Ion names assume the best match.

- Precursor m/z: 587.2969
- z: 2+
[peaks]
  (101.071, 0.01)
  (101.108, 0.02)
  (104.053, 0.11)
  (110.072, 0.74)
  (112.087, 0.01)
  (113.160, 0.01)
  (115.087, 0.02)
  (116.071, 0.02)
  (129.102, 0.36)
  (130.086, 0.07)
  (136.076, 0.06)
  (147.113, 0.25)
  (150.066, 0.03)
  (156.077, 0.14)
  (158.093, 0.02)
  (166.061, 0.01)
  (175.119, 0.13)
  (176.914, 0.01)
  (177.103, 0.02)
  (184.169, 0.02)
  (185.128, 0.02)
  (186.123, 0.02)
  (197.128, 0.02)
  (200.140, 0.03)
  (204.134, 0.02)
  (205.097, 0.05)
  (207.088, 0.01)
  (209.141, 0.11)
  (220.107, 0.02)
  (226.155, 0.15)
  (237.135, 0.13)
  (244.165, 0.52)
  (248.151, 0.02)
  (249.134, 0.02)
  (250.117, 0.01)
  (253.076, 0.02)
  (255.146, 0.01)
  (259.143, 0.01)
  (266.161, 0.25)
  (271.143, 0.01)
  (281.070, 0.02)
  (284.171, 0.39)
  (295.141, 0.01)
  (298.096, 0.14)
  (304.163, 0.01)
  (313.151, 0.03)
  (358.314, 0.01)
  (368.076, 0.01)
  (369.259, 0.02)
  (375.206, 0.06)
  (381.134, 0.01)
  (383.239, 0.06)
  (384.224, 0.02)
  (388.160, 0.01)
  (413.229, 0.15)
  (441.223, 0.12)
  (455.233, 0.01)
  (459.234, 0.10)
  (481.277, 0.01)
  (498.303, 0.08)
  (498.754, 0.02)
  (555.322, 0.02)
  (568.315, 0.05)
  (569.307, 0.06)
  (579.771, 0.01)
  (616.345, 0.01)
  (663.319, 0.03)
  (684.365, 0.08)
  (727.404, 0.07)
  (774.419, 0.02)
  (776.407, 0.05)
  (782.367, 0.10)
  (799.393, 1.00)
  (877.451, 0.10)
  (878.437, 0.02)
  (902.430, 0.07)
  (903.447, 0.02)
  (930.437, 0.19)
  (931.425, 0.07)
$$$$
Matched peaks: [(147.113, "y1"), (244.165, "y2"), (375.206, "y3"), (369.259, "b3"), (498.303, "b4"), (555.322, "b5"), (684.365, "b6"), (799.393, "b7"), (930.437, "b8"), (129.102, "y1-H2O"), (130.086, "y1-NH3"), (226.155, "y2-H2O"), (481.277, "b4-NH3"), (782.367, "b7-NH3"), (101.108, "imm(K)"), (104.053, "imm(M)"), (112.087, "imm(R-NH3)")]
Rank 1: RIVEGEDMPK
ID confidence: secure, 99%
Modified residues: none; Chemical formula: C49H84N14O17S; Calculated mass: 1172.5860 Da; Precursor mass error: -5.7 ppm; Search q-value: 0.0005

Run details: Species sampled: Neurospora crassa. The sample: strain: FGSC 2489; genotype: wild type; medium: Vogel's salts, pre-grown on 2% sucrose; treatment: glucomannodextrins; dose: 2 mM; time: 2 minute. Digestion: trypsin. Data were collected on Q Exactive.